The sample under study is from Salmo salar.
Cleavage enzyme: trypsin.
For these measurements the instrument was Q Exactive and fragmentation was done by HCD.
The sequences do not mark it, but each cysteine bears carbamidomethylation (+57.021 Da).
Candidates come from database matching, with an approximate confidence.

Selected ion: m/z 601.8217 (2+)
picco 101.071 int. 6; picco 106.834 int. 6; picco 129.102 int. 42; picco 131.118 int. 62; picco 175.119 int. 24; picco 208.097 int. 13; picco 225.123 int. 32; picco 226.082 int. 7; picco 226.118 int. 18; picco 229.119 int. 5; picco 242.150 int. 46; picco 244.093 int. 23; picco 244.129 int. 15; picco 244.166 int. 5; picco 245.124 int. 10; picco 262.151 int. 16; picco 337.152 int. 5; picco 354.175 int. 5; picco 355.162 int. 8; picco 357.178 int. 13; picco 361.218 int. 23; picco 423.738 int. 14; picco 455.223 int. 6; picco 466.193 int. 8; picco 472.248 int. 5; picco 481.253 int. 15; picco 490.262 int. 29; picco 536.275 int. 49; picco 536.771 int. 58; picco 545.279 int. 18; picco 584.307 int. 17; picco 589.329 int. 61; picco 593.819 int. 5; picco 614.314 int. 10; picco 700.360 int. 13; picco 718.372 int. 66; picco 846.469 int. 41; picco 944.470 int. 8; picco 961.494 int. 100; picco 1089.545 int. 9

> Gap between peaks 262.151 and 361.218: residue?
The gap is 99.067, which matches valine (V), residue mass 99.068.

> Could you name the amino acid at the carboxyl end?
That is arginine (R).

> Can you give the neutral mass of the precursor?
That works out to 1201.629 Da: (m/z − 1.00728) × 2.

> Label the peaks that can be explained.
175.119 → y1 +R
262.151 → y2 +S
361.218 → y3 +V
490.262 → y4 +E
589.329 → y5 +V
718.372 → y6 +E
846.469 → y7 +K
423.738 → y7++
961.494 → y8 +D
481.253 → y8++
1089.545 → y9 +Q
545.279 → y9++
242.150 → b2 +IQ
357.178 → b3 +D
614.314 → b5 +KE
245.124 → y2-NH3
472.248 → y4-H2O
700.360 → y6-H2O
944.470 → y8-NH3
536.275 → y9-H2O++
536.771 → y9-NH3++
225.123 → b2-NH3
229.119 → int(EV)
244.093 → int(QD)
244.129 → int(DK)
101.071 → imm. Q

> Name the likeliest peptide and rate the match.
IQDKEVEVSR, 0.99

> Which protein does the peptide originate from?
Inter-alpha-trypsin inhibitor heavy chain H3 isoform X1 (LOC106583443, A0A1S3P657), residues 883 to 892.

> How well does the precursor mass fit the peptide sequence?
Compared with the calculated m/z (601.8224), the error amounts to -1.2 ppm.